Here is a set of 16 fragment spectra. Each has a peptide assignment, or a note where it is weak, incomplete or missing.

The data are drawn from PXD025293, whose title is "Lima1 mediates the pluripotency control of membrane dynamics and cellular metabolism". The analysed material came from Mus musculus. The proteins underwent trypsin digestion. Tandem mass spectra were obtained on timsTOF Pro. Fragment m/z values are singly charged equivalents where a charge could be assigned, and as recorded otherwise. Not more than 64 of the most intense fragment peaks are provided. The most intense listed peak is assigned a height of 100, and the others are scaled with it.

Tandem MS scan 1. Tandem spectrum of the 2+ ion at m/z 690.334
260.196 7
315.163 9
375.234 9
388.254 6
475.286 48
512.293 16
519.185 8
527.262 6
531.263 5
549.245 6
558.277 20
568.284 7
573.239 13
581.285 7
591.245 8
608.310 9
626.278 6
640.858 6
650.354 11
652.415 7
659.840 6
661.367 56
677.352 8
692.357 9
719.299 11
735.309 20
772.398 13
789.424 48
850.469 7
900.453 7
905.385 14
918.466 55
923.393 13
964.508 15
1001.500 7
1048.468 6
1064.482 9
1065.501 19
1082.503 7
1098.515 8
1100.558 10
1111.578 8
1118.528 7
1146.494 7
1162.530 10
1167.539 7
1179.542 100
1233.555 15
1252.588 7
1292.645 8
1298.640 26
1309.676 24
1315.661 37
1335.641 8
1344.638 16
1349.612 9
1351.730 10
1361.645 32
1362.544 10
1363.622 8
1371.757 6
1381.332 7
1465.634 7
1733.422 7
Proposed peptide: SLNM(+15.99)EQWSQLK 0.99
Theoretical neutral mass: 1378.6551 Da | Bonds covered: 9 of 10 | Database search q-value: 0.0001 | From protein: Activated RNA polymerase II transcriptional coactivator p15 (Sub1, P11031) | Taxon: Mus musculus | Cleavage: one end was not made by the enzyme
Assignments:
y9: 1179.542
y5: 661.367
y7: 918.466
y6: 789.424
y4: 475.286
y8: 1065.501
b10: 1233.555
b7: 905.385
b5-H2O: 573.239
y6-NH3: 772.398
b6: 719.299
y9-NH3: 1162.530
b3: 315.163
b5: 591.245
internal NM(+15.99)EQ: 519.185
y2: 260.196
y8-CH4SO: 1001.500
y7-H2O: 900.453
y3: 388.254
y8-NH3: 1048.468

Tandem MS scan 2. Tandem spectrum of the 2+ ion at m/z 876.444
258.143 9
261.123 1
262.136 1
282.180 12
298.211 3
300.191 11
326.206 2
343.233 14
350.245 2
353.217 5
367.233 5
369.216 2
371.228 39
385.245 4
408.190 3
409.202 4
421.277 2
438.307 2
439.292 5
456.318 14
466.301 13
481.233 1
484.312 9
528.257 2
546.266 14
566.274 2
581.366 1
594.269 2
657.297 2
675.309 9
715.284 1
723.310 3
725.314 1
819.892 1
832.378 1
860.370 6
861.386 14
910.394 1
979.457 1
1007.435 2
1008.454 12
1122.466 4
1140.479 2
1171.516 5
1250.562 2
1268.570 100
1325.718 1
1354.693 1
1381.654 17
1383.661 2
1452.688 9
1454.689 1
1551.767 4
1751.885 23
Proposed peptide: LSVALPYFWEHFDK 0.99
Theoretical neutral mass: 1750.8719 Da | Bonds covered: 11 of 13 | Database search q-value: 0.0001 | From protein: Elongation factor 1-gamma (Eef1g, Q9D8N0) | Taxon: Mus musculus | Cleavage: one end was not made by the enzyme
Assignments:
y9: 1268.570
b4: 371.228
prec: 1751.885
y10: 1381.654
a5: 456.318
y6: 861.386
a4: 343.233
y4: 546.266
b5-H2O: 466.301
b3-H2O: 282.180
y7: 1008.454
b3: 300.191
b5: 484.312
internal SVA: 258.143
y5: 675.309
y11: 1452.688
internal PYFWEH: 860.370
y8: 1171.516
b4-H2O: 353.217
y12: 1551.767
internal PYFWE: 723.310
internal PYF: 408.190
y9-H2O: 1250.562
y5-H2O: 657.297
internal PYFW: 594.269
y4-H2O: 528.257
y13++: 819.892
b6: 581.366
internal PY: 261.123
y2: 262.136

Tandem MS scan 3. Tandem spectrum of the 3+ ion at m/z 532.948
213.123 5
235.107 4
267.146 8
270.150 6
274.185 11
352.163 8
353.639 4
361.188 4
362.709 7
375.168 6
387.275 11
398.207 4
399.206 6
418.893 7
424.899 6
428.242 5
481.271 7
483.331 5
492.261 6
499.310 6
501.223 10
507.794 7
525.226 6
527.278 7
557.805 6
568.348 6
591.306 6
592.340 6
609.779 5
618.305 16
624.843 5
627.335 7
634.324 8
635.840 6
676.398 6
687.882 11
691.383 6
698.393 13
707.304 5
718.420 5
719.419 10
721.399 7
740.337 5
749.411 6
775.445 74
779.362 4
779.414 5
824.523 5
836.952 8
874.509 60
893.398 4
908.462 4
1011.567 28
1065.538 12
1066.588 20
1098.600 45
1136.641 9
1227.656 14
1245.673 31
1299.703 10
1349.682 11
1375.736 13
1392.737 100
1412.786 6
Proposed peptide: GFFFSHVGW(+31.99)LLVR 0.90
Theoretical neutral mass: 1595.8249 Da | Bonds covered: 8 of 12 | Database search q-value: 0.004
Assignments:
y11: 1392.737
y6: 775.445
y7: 874.509
y9: 1098.600
y10: 1245.673
y8: 1011.567
y10-H2O: 1227.656
y2: 274.185
b3: 352.163
y5: 718.420
y4-NH3: 483.331
internal FS: 235.107

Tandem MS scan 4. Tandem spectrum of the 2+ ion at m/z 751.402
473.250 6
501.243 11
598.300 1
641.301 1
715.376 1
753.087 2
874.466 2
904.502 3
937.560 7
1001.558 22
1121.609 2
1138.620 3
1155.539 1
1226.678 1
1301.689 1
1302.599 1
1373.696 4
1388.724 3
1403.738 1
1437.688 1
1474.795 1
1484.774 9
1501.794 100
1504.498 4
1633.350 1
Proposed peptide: LSYHPPIFRPM(+15.99)K 0.90
Theoretical neutral mass: 1500.7911 Da | Bonds covered: 5 of 11 | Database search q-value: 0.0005 | Cleavage: one end was not made by the enzyme
Assignments:
prec: 1501.794
y8: 1001.558
b4: 501.243
y8-CH4SO: 937.560
a4: 473.250
y7: 904.502
y9: 1138.620
y11: 1388.724
y9-NH3: 1121.609
b5: 598.300
y10: 1301.689

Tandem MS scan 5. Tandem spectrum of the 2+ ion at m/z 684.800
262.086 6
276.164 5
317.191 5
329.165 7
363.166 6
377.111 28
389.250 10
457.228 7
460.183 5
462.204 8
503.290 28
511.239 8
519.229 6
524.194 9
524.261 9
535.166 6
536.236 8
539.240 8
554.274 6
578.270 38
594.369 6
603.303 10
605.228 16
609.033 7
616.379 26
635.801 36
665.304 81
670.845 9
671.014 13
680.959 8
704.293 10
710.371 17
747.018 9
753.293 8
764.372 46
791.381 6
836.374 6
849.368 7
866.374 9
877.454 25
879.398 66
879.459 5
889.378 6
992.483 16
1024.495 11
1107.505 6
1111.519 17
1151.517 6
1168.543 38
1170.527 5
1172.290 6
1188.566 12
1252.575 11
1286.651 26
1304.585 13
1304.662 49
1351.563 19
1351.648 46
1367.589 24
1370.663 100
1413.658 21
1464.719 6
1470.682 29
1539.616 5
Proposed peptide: M(+15.99)NDIDVSGTMNR 0.99
Theoretical neutral mass: 1367.5809 Da | Bonds covered: 6 of 11 | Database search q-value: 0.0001 | From protein: Heat shock 70 kDa protein 4 (Hspa4, Q61316) | Taxon: Mus musculus | Cleavage: one end was not made by the enzyme
Assignments:
y6: 665.304
y8: 879.398
y7: 764.372
y5: 578.270
b3: 377.111
b5: 605.228
y9: 992.483
b6: 704.293
b2: 262.086
y10: 1107.505

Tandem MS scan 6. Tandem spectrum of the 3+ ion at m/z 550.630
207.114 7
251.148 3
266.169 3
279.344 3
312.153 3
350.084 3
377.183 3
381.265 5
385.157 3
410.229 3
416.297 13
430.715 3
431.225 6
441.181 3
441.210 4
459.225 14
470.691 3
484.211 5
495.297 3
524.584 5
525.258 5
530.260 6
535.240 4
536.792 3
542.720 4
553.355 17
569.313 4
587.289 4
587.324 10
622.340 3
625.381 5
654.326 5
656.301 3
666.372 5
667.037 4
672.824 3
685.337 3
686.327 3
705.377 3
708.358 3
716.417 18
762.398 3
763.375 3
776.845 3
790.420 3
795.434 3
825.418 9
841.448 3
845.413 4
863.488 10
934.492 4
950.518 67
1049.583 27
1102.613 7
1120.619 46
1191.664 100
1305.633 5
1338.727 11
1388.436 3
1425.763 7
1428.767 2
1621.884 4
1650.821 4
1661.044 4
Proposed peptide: (-18.01)-ELSFAAVSFYHKLR 0.65; none of these 0.35
Assignments:
y10: 1191.664
y7: 950.518
y9: 1120.619
y8: 1049.583
y5: 716.417
y4: 553.355
b4: 459.225
y3: 416.297
y11: 1338.727
y10-H2O++: 587.324
y6: 863.488
y12: 1425.763
y9-H2O: 1102.613
b2-H2O: 207.114
b5: 530.260
a4: 431.225
b4-H2O: 441.210
internal SFAA: 377.183
b3: 312.153

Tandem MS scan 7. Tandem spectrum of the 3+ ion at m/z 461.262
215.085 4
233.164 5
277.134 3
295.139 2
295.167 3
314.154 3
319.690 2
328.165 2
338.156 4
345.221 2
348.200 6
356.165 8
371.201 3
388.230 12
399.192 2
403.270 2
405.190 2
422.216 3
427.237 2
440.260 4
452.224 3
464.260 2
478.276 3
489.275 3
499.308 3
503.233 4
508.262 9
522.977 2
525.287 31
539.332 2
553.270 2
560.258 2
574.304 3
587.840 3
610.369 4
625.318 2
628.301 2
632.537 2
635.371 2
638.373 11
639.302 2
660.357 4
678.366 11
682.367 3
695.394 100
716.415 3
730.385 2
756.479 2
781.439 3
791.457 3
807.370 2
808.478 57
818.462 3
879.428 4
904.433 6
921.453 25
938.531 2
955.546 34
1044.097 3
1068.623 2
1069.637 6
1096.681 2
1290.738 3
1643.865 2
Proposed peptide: VT(-18.01)MLFLGLHNVR 0.85; none of these 0.15
Theoretical neutral mass: 1380.7700 Da | Bonds covered: 7 of 11 | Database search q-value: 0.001 | From protein: Aspartate--tRNA ligase, cytoplasmic (Dars1, Q922B2) | Taxon: Mus musculus
Assignments:
y6: 695.394
y7: 808.478
y8: 955.546
y4: 525.287
y3: 388.230
y6-NH3: 678.366
y5: 638.373
y4-NH3: 508.262
y6++: 348.200
internal T(-18.01)M: 215.085
y8++: 478.276
b5: 574.304
y7-NH3: 791.457
y3-NH3: 371.201
b3: 314.154
internal GLHN: 422.216
internal LHNV: 464.260
y5++: 319.690
b4: 427.237
y9: 1068.623

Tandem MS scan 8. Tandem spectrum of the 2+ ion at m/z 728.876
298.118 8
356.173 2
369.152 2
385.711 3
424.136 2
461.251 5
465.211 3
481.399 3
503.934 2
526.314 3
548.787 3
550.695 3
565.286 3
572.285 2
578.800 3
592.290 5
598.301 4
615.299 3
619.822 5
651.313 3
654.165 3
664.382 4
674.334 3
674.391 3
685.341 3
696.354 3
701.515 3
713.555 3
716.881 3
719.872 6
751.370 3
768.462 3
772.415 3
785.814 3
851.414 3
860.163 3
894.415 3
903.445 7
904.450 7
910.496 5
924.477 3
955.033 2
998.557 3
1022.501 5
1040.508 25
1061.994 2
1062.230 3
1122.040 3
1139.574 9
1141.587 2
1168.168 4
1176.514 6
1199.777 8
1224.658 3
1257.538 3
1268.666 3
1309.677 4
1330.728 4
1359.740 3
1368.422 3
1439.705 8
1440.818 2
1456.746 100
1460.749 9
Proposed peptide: FAVVHFASHQWK 0.99
Theoretical neutral mass: 1455.7412 Da | Bonds covered: 8 of 11 | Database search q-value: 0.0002 | From protein: Large ribosomal subunit protein bL21m (Mrpl21, Q9D1N9) | Taxon: Mus musculus | Cleavage: one end was not made by the enzyme
Assignments:
prec: 1456.746
y8: 1040.508
y9: 1139.574
y7 M+1: 904.450
y7: 903.445
prec-H2O++: 719.872
y8-H2O: 1022.501
y3: 461.251
y10++: 619.822
y4: 598.301
y11: 1309.677
y5: 685.341
b7: 772.415
internal HFA: 356.173

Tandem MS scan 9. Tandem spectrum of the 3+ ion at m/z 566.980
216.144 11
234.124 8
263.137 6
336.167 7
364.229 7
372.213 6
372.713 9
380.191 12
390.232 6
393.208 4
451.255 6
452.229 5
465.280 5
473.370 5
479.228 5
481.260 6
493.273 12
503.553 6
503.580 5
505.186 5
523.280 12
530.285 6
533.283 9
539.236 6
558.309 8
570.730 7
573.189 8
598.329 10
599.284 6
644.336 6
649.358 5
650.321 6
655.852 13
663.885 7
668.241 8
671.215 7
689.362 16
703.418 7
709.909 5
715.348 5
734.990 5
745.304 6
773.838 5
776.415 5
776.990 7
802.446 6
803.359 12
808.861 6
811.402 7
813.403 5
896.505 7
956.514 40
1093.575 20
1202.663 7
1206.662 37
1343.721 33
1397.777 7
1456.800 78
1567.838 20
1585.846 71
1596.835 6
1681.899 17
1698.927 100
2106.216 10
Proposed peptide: IEIHLHGPLQWLDK 0.99
Theoretical neutral mass: 1697.9253 Da | Bonds covered: 8 of 13 | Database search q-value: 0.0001 | Cleavage: one end was not made by the enzyme
Assignments:
prec: 1698.927
y12: 1456.800
y13: 1585.846
y8: 956.514
y10: 1206.662
y11: 1343.721
y13-H2O: 1567.838
y9: 1093.575
y5: 689.362
b4: 493.273
internal EIH: 380.191
y6: 802.446
b6++: 372.213
a4: 465.280
y6-NH3++: 393.208

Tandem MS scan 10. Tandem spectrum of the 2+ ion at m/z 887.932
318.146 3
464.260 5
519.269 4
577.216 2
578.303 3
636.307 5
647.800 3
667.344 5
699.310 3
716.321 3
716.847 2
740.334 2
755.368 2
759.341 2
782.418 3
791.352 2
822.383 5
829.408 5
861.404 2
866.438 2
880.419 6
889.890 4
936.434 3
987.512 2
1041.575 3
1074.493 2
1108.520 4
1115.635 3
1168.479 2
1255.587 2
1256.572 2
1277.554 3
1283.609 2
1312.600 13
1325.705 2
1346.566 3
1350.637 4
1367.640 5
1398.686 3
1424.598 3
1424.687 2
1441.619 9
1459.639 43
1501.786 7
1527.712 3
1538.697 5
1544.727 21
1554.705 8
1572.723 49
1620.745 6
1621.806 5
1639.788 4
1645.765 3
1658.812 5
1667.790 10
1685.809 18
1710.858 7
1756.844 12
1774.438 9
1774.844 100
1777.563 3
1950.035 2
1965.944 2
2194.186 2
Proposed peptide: LNHVGDWGTQFGM(+15.99)LIA 0.99
Theoretical neutral mass: 1773.8508 Da | Bonds covered: 9 of 15 | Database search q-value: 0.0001 | From protein: Arginine--tRNA ligase, cytoplasmic (Rars1, Q9D0I9) | Taxon: Mus musculus | Cleavage: one end was not made by the enzyme
Assignments:
prec: 1774.844
b14: 1572.723
b13: 1459.639
a14: 1544.727
b15: 1685.809
b12: 1312.600
b15-H2O: 1667.790
b13-H2O: 1441.619
b14-H2O: 1554.705
y6: 667.344
b4: 464.260
b6: 636.307
b15-CH4SO: 1621.806
b7: 822.383
b10: 1108.520
b12-H2O++: 647.800
internal GM(+15.99)L: 318.146
y9-NH3: 936.434
b11: 1255.587
b8-H2O: 861.404

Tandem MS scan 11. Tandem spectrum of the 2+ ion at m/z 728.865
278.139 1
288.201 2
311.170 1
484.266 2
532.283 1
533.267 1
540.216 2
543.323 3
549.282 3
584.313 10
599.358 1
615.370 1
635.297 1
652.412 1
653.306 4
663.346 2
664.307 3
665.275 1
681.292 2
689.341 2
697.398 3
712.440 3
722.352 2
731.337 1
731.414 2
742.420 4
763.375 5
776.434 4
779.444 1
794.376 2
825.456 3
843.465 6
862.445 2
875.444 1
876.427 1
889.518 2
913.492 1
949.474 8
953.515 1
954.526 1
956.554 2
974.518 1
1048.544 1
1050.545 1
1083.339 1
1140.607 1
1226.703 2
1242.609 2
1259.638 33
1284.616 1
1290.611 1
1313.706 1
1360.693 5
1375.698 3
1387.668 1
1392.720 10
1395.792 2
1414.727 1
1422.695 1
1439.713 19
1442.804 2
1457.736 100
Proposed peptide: GGSDNHLILM(+15.99)DLR 0.65; none of these 0.35
Assignments:
y6: 776.434
y2: 288.201
y5: 663.346
b8: 794.376
b7: 681.292
y7: 889.518
y9: 1140.607

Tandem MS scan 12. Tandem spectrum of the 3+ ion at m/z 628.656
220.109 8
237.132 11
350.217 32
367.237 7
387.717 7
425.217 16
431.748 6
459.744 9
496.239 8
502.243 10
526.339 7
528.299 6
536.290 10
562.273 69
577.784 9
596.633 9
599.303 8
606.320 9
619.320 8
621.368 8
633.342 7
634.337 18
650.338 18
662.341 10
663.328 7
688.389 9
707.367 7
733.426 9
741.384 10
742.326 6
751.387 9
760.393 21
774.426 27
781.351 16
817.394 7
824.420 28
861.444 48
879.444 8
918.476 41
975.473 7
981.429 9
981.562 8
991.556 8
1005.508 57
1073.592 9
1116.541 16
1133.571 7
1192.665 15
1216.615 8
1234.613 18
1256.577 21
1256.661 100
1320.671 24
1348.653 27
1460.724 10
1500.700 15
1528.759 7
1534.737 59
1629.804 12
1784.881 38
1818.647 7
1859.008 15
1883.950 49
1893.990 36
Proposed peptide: VHIWNTQSGSLVHSYR 0.99
Theoretical neutral mass: 1882.9438 Da | Bonds covered: 12 of 15 | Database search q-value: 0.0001 | From protein: F-box-like/WD repeat-containing protein TBL1X (Tbl1x, Q9QXE7) | Taxon: Mus musculus | Cleavage: one end was not made by the enzyme
Assignments:
y4: 562.273
y13: 1534.737
y9: 1005.508
prec: 1883.950
y7: 861.444
y8: 918.476
y15: 1784.881
b3: 350.217
y14++: 824.420
y6: 774.426
y12: 1348.653
b5: 650.338
y11: 1234.613
y10-NH3: 1116.541
y3: 425.217
y14-H2O: 1629.804
b2: 237.132
b4: 536.290
b6: 751.387
y8++: 459.744
y11-H2O: 1216.615
b7: 879.444
y10: 1133.571
b14-H2O: 1528.759
y6++: 387.717

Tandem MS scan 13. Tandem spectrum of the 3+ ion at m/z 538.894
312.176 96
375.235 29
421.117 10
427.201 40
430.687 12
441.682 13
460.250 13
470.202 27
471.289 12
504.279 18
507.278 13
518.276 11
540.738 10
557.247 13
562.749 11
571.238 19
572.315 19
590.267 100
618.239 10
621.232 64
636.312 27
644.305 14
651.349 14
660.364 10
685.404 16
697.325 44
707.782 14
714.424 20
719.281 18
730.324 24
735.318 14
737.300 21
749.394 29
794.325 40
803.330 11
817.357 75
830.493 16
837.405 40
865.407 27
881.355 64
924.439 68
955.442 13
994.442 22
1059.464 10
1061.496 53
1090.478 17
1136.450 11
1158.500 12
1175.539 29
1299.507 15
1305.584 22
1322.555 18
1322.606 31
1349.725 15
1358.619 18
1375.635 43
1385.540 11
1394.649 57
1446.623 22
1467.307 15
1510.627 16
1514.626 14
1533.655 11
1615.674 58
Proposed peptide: DLS(-18.01)YC(+57.02)LSGM(+15.99)YDHR 0.50; D(-18.01)LSYC(+57.02)LSGM(+15.99)YDHR 0.35
From protein: Heterogeneous nuclear ribonucleoprotein F (Hnrnpf, Q9Z2X1) | Taxon: Mus musculus
Assignments (first sequence):
y4: 590.267
y2: 312.176
y7-CH4SO: 817.357
b5: 621.232
y7: 881.355
y6: 794.325
y3: 427.201
y6-CH4SO: 730.324
y8: 994.442
y5: 737.300
y11-CH4SO: 1322.555
y5-H2O: 719.281
y10-H2O: 1299.507
y9-H2O: 1136.450
b7-H2O: 803.330

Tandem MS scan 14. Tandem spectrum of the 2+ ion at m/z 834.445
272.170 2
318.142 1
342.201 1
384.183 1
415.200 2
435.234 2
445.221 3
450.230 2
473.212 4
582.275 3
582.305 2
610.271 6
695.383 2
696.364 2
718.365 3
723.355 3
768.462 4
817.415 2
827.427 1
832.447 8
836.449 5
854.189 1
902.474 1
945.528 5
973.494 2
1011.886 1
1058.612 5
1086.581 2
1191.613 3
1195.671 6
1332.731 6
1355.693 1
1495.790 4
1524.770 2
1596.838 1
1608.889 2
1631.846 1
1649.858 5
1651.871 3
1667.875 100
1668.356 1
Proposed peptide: ATYHHIIHLFYPR 0.99
Theoretical neutral mass: 1666.8732 Da | Bonds covered: 11 of 12 | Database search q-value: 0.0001 | From protein: Small ribosomal subunit protein mS39 (Ptcd3, Q14C51) | Taxon: Mus musculus | Cleavage: one end was not made by the enzyme
Assignments:
prec: 1667.875
y6: 832.447
y10: 1332.731
y9: 1195.671
b5: 610.271
y7: 945.528
y8: 1058.612
y11: 1495.790
b4: 473.212
b6: 723.355
a5: 582.275
a4: 445.221
b9: 1086.581
y3: 435.234
y5: 695.383
y2: 272.170
y4: 582.305
b8: 973.494
b3-H2O: 318.142
y12: 1596.838

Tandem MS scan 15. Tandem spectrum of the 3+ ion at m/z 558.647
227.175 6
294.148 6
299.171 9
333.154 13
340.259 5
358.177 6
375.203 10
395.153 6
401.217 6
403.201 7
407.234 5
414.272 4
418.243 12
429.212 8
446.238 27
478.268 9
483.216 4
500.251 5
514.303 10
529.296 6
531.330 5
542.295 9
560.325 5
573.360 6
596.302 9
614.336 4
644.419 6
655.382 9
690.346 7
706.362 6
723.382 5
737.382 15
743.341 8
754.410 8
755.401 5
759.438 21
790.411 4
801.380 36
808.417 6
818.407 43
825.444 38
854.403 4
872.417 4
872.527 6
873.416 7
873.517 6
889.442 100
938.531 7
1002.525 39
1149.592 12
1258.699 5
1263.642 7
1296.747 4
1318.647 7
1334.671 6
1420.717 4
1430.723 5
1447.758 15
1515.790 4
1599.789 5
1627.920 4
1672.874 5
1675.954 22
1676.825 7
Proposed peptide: ILLANFLAQT(-18.01)EALM(+15.99)K 0.60; ILLANFLAQTE(-18.01)ALM(+15.99)K 0.30
Assignments (first sequence):
y8: 889.442
y7: 818.407
y9: 1002.525
y8-CH4SO: 825.444
y7-NH3: 801.380
internal LANF: 446.238
y13: 1447.758
internal ANF: 333.154
y10: 1149.592
internal NFL: 375.203
y4: 478.268
b6-NH3: 655.382
internal LAN: 299.171
y7-CH4SO: 754.410
y11: 1263.642
y9-CH4SO: 938.531
y6: 690.346
b2: 227.175
y12: 1334.671
y2: 294.148
y3: 407.234
b3: 340.259
y13-NH3: 1430.723
y4-CH4SO: 414.272
y8-NH3: 872.417

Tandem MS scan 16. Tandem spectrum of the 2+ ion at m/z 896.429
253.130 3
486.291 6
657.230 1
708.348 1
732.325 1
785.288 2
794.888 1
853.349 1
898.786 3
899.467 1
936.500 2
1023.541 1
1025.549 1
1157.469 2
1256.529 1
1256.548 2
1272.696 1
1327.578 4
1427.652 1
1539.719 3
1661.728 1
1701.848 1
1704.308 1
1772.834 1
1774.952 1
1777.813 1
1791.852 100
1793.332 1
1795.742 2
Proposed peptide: TC(+57.02)EEHQLC(+57.02)VVAVLPH 0.90
Theoretical neutral mass: 1790.8444 Da | Bonds covered: 7 of 14 | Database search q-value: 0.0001 | From protein: Protein disulfide-isomerase A6 (Pdia6, Q922R8) | Taxon: Mus musculus | Cleavage: one end was not made by the enzyme
Assignments:
prec: 1791.852
b11: 1327.578
y2: 253.130
b13: 1539.719
b10: 1256.548
b9: 1157.469
b6: 785.288
y11: 1272.696
b5: 657.230